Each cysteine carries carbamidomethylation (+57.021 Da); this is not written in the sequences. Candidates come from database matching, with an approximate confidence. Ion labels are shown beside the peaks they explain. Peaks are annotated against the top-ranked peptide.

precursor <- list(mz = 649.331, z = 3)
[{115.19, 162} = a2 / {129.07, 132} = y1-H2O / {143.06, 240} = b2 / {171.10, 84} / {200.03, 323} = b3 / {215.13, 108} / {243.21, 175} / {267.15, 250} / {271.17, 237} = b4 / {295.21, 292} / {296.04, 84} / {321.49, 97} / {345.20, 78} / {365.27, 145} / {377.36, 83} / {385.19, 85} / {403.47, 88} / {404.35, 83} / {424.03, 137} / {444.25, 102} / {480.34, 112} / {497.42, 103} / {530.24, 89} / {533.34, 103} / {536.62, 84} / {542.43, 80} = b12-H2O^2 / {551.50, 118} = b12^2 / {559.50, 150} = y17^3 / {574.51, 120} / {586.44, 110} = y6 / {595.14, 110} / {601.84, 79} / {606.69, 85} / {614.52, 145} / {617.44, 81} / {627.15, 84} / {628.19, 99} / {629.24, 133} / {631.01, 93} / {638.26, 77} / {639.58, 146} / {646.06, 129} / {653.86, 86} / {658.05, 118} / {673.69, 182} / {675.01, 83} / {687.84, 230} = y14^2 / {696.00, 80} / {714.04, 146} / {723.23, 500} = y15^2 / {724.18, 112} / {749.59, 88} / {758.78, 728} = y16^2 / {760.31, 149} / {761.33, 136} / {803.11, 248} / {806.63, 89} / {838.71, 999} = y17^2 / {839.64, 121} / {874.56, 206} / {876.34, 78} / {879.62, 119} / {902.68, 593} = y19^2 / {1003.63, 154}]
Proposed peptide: AAGACAAGREGEATSLLAAAK
Match confidence: 0.90
Other candidates: n/a
Modifications: only the fixed ones
Chemical formula: C79H136N26O29S
Theoretical neutral mass: 1944.9687 Da
Backbone bonds with an ion: 8 of 20
Source protein: Lipoprotein (KEC54_15060, A0AAX3W8Y5)
Position in protein: 82-102
Organism: Methylorubrum extorquens

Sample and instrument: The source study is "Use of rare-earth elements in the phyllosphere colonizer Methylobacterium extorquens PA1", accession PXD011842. The sample derives from Methylorubrum extorquens PA1. Proteins were digested with trypsin. The peptide ions were fragmented by HCD; the mass spectrometer was Orbitrap Fusion. Low-resolution MS/MS; allow 0.5 m/z on fragment masses.